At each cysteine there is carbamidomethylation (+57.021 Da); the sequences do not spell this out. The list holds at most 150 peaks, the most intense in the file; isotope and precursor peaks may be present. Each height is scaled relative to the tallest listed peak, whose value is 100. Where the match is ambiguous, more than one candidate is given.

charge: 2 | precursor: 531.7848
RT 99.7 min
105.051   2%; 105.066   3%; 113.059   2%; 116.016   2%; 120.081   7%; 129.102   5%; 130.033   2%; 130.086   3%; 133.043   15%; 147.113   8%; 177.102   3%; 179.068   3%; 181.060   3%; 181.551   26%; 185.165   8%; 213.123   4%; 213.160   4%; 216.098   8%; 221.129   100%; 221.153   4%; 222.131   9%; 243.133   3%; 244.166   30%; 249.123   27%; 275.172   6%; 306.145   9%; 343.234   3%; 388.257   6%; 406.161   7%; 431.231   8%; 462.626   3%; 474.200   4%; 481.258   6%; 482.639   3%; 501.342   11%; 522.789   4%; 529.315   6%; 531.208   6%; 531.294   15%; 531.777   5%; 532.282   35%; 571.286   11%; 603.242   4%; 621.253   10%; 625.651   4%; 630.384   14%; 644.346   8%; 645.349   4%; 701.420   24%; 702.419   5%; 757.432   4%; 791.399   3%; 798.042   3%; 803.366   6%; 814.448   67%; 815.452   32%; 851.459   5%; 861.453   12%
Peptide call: TFGLDWVPK
Match confidence: 99%
Mods: none; Chemical formula: C52H75N11O13; Precursor error: +0.4 ppm; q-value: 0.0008; Specificity: one end was not made by the enzyme
Fragment assignments:
ion	m/z
a2	221.129
y7	814.448
y7+i	815.452
y2	244.166
b2	249.123
a2+i	222.131
b3	306.145
y1	147.113
y5	644.346
F immonium	120.081
y8²⁺	481.258
y4	529.315
y1-H2O	129.102
y5+i	645.349
y6	757.432
y3	343.234
y1-NH3	130.086

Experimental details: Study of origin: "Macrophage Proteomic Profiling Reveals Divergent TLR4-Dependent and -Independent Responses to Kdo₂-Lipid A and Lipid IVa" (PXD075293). The sample is from Mus musculus. Urea lysis, TCEP reduction, iodoacetamide alkylation, overnight trypsin digestion, C18 ZipTip desalting; nano-LC C18 50 cm column, 190 min gradient, Orbitrap Fusion Eclipse, positive mode, data-dependent HCD, label-free. Digest: trypsin. MS/MS fragmentation: HCD.